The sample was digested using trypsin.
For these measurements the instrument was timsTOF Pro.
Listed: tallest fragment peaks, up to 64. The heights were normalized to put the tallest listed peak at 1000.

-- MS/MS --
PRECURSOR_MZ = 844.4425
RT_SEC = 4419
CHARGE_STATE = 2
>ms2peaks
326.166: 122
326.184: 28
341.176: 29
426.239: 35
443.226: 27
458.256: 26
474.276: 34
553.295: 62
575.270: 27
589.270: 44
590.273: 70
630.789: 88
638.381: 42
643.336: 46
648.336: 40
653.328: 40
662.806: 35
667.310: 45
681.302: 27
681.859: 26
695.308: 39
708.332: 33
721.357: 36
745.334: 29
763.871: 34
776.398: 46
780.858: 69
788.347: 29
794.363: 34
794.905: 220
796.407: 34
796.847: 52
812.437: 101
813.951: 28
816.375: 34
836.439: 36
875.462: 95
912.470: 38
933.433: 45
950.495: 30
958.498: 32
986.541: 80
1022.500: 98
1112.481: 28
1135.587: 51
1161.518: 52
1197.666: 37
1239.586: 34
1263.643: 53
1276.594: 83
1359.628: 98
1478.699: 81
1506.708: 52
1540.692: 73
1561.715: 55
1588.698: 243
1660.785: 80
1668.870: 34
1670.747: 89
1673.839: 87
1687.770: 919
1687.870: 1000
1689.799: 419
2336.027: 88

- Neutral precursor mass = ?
  Taking the proton mass 1.00728 off the m/z and then multiplying by 2 gives 1686.870 Da.

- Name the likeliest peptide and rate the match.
  VPEVQLM(ox)VQSSWLR 0.99

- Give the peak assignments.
  474.28  y3
648.34  y5
776.40  y6
875.46  y7
1022.50  y8
1135.59  y9
1263.64  y10
681.86  y11(2+)
794.91  y13(2+)
326.17  b3
553.30  b5
912.47  b8
958.50  y8-64
812.44  precursor-64(2+)
1687.87  precursor

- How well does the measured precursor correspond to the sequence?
  Calculated m/z 844.4454 implies an error of -3.5 ppm.

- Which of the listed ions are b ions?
  b3, b5 and b8.

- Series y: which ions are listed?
  y3, y5, y6, y7, y8, y9, y10, y11 and y13.

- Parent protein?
  Complement C4 (C4, P01030), residues 104 to 117 (other genes whose proteins hold it: 1).